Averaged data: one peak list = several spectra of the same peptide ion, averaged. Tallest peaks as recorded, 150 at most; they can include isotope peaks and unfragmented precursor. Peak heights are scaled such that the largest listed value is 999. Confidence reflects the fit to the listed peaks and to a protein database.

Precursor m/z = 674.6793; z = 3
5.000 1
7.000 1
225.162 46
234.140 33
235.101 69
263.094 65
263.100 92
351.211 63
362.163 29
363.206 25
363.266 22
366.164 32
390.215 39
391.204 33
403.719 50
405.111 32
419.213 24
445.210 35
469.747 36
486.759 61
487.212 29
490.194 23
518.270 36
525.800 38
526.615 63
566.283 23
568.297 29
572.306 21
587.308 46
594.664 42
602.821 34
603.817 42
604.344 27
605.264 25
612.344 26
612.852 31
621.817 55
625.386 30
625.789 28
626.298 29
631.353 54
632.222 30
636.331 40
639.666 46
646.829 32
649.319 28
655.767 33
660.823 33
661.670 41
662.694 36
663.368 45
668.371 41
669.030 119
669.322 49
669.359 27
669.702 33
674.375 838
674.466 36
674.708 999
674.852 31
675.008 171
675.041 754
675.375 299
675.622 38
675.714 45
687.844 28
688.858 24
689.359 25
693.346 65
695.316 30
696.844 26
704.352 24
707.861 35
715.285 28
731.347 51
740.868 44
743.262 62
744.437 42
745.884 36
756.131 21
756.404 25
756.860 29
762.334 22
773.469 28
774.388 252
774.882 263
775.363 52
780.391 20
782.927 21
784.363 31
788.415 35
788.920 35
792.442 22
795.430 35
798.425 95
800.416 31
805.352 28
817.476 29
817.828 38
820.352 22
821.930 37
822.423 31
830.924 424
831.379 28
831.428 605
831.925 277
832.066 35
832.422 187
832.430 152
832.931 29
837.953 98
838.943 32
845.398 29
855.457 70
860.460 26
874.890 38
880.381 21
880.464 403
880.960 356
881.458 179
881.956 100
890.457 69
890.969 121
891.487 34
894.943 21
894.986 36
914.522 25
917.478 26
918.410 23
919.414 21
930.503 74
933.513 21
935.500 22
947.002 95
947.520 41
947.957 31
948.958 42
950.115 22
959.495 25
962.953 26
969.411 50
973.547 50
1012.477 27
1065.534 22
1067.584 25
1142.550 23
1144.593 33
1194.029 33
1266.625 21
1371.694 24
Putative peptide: DFVIDIDHHWLLQGWK
Confidence in the match: 99%
Also possible: none
Mods: none; Molecular formula: C97H136N24O24; Cleavages seen: 11 of 15; Order taken from the database: D5-D7, G14-K16
Ions assigned:
a2 235.101
b2 263.100
b3 362.163
y3 390.215
y4 518.270
y14+++ 587.308
y9++ 602.821
y5 631.353
y15+++ 636.331
y11-H2O++ 707.861
y6 744.437
y12++ 774.388
y12++ iso1 774.882
y13-H2O++ 821.930
y13-H2O++ iso1 822.423
y13++ 830.924
y13++ iso1 831.428
y13++ iso2 831.925
y13++ iso3 832.422
y13++ iso3 832.430
y14++ 880.464
y14++ iso1 880.960
y14++ iso2 881.458
y14++ iso3 881.956
y7 930.503
y8 1067.584

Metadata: The sample analysed here came from Zea mays. Frag. method: CID.